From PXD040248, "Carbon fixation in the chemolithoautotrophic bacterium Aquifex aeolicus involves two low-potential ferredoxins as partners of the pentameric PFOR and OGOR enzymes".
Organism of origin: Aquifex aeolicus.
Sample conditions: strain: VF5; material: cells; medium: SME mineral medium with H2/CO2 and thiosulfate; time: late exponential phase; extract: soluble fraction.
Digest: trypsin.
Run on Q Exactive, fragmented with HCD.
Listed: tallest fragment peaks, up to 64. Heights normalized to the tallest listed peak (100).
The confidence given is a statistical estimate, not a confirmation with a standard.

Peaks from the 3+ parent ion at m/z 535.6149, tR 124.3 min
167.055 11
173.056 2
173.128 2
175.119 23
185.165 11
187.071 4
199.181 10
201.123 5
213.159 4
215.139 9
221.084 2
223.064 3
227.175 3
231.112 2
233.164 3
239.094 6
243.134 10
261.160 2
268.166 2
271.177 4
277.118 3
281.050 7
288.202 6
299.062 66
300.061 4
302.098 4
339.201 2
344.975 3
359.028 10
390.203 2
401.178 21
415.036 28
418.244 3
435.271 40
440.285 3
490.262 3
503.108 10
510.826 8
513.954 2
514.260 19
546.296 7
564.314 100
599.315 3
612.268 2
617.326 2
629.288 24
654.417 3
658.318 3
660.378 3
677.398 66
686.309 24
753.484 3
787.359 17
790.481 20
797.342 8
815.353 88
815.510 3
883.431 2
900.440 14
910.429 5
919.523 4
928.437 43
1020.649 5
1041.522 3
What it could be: {"REDIN(deam)GELIEFIR": "80%", "REDIN(deam)GELLEFLR": "20%"}
Leucine and isoleucine cannot be told apart here.
Neutral mass: 1603.823 Da
Fragment matches (first sequence): 173.056 [internal-N(deam)G] | 175.119 [y1] | 187.071 [internal-GE] | 199.181 [internal-LI-CO] | 215.139 [internal-EL-CO] | 227.175 [internal-LI] | 233.164 [internal-FI-CO] | 243.134 [internal-EL] | 261.160 [internal-FI] | 271.177 [y2-NH3] | 277.118 [internal-EF] | 288.202 [y2] | 302.098 [internal-N(deam)GE] | 339.201 [y5++] | 390.203 [internal-IEF] | 401.178 [b3] | 418.244 [y3-NH3] | 435.271 [y3] | 514.260 [b4] | 564.314 [y4] | 612.268 [b5-NH3] | 629.288 [b5] | 658.318 [a6] | 660.378 [y5-NH3] | 677.398 [y5] | 686.309 [b6] | 787.359 [a7] | 790.481 [y6] | 797.342 [b7-H2O] | 815.353 [b7] | 900.440 [a8] | 910.429 [b8-H2O] | 919.523 [y7] | 928.437 [b8] | 1041.522 [b9]